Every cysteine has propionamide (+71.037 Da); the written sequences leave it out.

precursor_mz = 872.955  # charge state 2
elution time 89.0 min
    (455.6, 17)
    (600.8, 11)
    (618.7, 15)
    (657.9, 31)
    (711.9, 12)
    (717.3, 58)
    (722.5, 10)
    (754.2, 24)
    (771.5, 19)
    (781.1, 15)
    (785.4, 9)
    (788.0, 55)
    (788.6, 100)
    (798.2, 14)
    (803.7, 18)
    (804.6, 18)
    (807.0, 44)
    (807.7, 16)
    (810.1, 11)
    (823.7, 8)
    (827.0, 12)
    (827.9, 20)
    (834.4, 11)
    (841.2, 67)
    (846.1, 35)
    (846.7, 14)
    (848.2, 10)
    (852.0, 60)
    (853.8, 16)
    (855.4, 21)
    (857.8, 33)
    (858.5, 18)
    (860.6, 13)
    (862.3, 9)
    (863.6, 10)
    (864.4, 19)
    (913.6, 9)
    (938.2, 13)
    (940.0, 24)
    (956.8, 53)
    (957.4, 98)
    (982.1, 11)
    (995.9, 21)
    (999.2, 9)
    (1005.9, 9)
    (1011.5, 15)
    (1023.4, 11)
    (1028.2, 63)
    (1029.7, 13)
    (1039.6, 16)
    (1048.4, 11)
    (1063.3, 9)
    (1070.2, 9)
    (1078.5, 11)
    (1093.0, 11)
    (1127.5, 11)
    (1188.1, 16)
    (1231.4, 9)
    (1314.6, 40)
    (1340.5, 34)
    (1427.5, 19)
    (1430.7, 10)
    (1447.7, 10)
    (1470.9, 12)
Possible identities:
1. KFENVVAPGGAMIINAN (almost certain)
Share of listed intensity explained: 34%; Taxon: Eubacterium maltosivorans; Observed mass: 1743.895 Da
Fragment matches: 657.9 [b13^2], 717.3 [b6], 771.5 [b15^2 or b7-NH3], 788.0 [b7], 807.0 [b16^2], 957.4 [y10], 999.2 [b10], 1011.5 [y11-NH3], 1028.2 [y11], 1127.5 [y12], 1314.6 [b13], 1340.5 [y14], 1427.5 [b14]

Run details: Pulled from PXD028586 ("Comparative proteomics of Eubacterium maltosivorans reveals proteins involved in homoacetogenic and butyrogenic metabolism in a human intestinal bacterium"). The sample was sourced from Eubacterium maltosivorans. The sample: material: cells; time: late exponential phase. Proteolysis was carried out with trypsin. Fragmentation was carried out by CID, with LTQ Orbitrap as the instrument. Low-resolution MS/MS; allow 0.5 m/z on fragment masses.